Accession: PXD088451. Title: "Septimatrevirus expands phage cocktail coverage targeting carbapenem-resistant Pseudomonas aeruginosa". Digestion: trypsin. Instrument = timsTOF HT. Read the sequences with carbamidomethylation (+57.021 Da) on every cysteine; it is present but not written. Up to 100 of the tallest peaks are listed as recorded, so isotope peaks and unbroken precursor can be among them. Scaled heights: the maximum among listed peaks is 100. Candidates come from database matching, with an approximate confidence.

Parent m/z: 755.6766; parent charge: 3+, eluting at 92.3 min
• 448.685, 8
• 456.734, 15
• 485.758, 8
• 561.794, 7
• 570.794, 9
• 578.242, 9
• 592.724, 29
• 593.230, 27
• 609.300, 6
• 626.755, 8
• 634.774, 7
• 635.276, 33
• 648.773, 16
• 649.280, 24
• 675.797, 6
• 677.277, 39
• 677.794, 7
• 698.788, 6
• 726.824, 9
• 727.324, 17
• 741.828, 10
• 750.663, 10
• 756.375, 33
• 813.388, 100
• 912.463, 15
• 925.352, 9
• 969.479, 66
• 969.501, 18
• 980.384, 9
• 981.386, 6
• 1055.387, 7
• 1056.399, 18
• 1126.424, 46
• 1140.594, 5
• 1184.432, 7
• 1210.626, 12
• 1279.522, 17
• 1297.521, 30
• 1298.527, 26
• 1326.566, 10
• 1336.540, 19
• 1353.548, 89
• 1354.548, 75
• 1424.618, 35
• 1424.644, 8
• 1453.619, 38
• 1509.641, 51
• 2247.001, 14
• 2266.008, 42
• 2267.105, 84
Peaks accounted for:
m/z 609.300: y6
m/z 813.388: y8
m/z 912.463: y9
m/z 456.734: y9 2+
m/z 969.479: y10
m/z 1210.626: y13
m/z 1055.387: b9
m/z 1126.424: b10
m/z 648.773: b12 2+
m/z 1353.548: b13
m/z 677.277: b13 2+
m/z 726.824: b14 2+
m/z 1509.641: b15
m/z 1279.522: b12-NH3
m/z 1336.540: b13-NH3
m/z 649.280: b12 2+ isotope
m/z 727.324: b14 2+ isotope
m/z 1354.548: b13 isotope
Candidate sequences:
* DNGHQGEWMAGLGVGFNFGGSK [0.90]
Modifications: none; Theoretical neutral mass: 2264.0069 Da; Error: +0.5 ppm; Backbone bonds with an ion: 7 of 21; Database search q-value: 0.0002